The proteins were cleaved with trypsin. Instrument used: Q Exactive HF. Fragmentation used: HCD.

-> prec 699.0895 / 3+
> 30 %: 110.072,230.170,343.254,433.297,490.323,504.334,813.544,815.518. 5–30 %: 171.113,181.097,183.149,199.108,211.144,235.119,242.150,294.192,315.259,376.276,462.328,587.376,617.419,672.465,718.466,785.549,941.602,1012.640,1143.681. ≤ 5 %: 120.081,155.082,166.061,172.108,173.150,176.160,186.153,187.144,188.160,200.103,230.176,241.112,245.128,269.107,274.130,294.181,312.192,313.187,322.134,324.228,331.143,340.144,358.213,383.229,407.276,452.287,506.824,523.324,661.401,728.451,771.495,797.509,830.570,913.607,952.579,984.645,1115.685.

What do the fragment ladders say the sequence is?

At charge 3+, a precursor m/z of 699.0895 gives a neutral mass of 2094.247 Da.

y ladder, read from the C-terminal end, beginning with water plus a proton (19.018):
y1 376.276: +357.258 = K(+229.16)
y2 433.297: +57.021 = G
y3 504.334: +71.037 = A
y4 617.419: +113.085 = L/I
y5 718.466: +101.047 = T
y6 815.518: +97.052 = P
y7 952.579: +137.061 = H
Mass difference, last y ion to MH+: 1142.67 = a gap, left open

b series, reading in from the N-terminus, initial value a proton (1.007):
b1 343.254: +342.247 = L/I with the terminal +229.16
b2 490.323: +147.069 = F
b3 587.376: +97.053 = P
b5 813.544: +226.168 = a gap consistent with L/I + L/I
b6 941.602: +128.058 = Q
b7 1012.640: +71.038 = A
b8 1143.681: +131.041 = M

That gives [TMT6plex]-LFP[226.168]QAMHPTLAGK[TMT6plex]; these steps do not settle the rest. Read L as L or I.

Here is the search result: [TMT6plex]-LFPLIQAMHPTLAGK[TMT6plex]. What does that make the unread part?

LI accounts for the 226.168 gap (calc. 226.168).
Calculated mass 2094.243 Da; observed 2094.247 Da.

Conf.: almost certain
Marked peaks: 110.072 [imm H], 120.081 [imm F], 171.113 [int. PT-CO], 172.108 [int. QA-CO], 181.097 [int. PT-H2O], 183.149 [int. PL-CO], 199.108 [int. PT], 200.103 [int. QA], 211.144 [int. PL], 230.170 [cleaved tag], 235.119 [int. HP], 241.112 [int. MH-CO], 242.150 [int. IQ], 245.128 [int. FP], 269.107 [int. MH], 294.181 [int. PTL-H2O], 312.192 [int. PTL], 313.187 [int. IQA], 315.259 [a1], 324.228 [int. PLI], 331.143 [int. QAM], 340.144 [int. AMH], 343.254 [b1], 358.213 [int. FPL], 376.276 [y1], 383.229 [int. PTLA], 433.297 [y2], 452.287 [int. PLIQ], 462.328 [a2], 490.323 [b2], 504.334 [y3], 523.324 [int. PLIQA], 587.376 [b3], 617.419 [y4], 718.466 [y5], 785.549 [a5], 797.509 [y6-H2O], 813.544 [b5], 815.518 [y6], 913.607 [a6], 941.602 [b6], 952.579 [y7], 984.645 [a7], 1012.640 [b7], 1115.685 [a8], 1143.681 [b8]